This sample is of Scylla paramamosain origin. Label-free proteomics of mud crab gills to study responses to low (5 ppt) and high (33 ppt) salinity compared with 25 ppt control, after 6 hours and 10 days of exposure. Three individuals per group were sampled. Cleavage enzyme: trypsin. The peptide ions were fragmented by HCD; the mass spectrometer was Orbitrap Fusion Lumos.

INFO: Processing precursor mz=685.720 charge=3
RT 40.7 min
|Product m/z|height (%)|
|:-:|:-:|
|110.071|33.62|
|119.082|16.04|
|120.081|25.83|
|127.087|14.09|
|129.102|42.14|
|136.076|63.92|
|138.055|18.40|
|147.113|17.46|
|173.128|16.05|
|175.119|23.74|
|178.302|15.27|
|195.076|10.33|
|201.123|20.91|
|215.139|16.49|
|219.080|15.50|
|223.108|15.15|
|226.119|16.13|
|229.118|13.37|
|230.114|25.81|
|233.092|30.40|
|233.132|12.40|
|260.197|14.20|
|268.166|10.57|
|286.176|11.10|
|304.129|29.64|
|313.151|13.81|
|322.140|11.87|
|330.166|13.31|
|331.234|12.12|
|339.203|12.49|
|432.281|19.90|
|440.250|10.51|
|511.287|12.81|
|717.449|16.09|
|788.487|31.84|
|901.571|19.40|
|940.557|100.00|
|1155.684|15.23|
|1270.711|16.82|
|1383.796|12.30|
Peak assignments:
175.119,y1 +R
940.557,y8
1155.684,y10 +SK
1270.711,y11 +D
1383.796,y12 +L
230.114,b2 +TQ
313.151,b3-H2O
330.166,internal TVE
339.203,internal PQI
Plausible peptides: {"TQTVEILDSKPQIQSLVR": "90%"}
Modifications: none
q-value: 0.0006